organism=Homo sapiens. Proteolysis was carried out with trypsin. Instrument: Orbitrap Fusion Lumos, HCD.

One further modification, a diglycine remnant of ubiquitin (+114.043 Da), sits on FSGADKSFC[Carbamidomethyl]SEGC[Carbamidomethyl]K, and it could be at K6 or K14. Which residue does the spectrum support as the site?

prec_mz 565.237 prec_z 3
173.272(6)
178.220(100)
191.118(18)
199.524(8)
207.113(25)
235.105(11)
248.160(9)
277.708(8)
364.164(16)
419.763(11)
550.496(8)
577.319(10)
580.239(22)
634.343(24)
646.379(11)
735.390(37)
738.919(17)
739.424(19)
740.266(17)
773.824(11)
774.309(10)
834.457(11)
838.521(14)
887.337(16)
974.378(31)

K6, not K14, is consistent with y5 at 580.239, y6 at 740.266 and y8 at 974.378. site: K6 | peptide: FSGADK[GG]SFC[Carbamidomethyl]SEGC[Carbamidomethyl]K.

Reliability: very strong, 99%
Identified fragments:
y8 974.38
a2 207.11
y5 580.24
y6 740.27
y7 887.34
y3 364.16
y13²⁺ 773.82
b2 235.11
b13²⁺ 774.31